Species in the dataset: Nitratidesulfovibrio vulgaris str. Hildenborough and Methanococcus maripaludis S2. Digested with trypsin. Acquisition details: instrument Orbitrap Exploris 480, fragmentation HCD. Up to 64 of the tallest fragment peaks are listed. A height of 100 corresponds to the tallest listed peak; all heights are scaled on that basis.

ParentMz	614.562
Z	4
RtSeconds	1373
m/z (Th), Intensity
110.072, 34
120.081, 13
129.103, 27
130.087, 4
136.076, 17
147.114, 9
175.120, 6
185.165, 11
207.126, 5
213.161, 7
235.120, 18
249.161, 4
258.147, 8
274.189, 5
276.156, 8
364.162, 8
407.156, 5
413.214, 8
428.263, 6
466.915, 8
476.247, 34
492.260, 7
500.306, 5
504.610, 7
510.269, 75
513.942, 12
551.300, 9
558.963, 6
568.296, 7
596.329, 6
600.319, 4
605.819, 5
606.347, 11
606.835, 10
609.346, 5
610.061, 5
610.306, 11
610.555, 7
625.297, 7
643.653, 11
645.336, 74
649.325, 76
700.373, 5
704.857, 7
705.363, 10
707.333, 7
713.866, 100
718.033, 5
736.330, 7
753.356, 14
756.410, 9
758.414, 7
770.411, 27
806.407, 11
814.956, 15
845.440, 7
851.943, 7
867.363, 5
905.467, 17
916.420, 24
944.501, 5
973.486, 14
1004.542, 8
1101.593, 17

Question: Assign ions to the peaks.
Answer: 147.114 y1 +K | 276.156 y2 +E | 413.214 y3 +H | 510.269 y4 +P | 625.297 y5 +D | 753.356 y6 +Q | 916.420 y7 +Y | 428.263 b4 | 645.336 b11++ | 713.866 b12++ +H | 476.247 b12+++ | 770.411 b13++ +L | 513.942 b13+++ | 851.943 b14++ +Y | 568.296 b14+++ | 973.486 b16++ +QD | 649.325 b16+++ | 129.103 y1-H2O | 130.087 y1-NH3 | 258.147 y2-H2O | 492.260 y4-H2O | 736.330 y6-NH3 | 704.857 b12-H2O++ | 610.061 precursor-H2O++++ | 610.306 precursor-NH3++++ | 207.126 int. PH-CO | 235.120 int. PH | 364.162 int. PHE | 407.156 int. YQD | 110.072 immonium H | 120.081 immonium F | 136.076 immonium Y | 610.555 precursor-NH3++++ 13C | 705.363 b12-H2O++ 13C

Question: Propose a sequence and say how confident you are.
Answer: RASLFNTDRIDHLYQDPHEK
Assignment confidence: 99%
Other contenders: nothing close

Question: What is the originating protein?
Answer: GDP-mannose 4,6-dehydratase (gmd, Q72EX0, Nitratidesulfovibrio vulgaris), residues 34 to 53.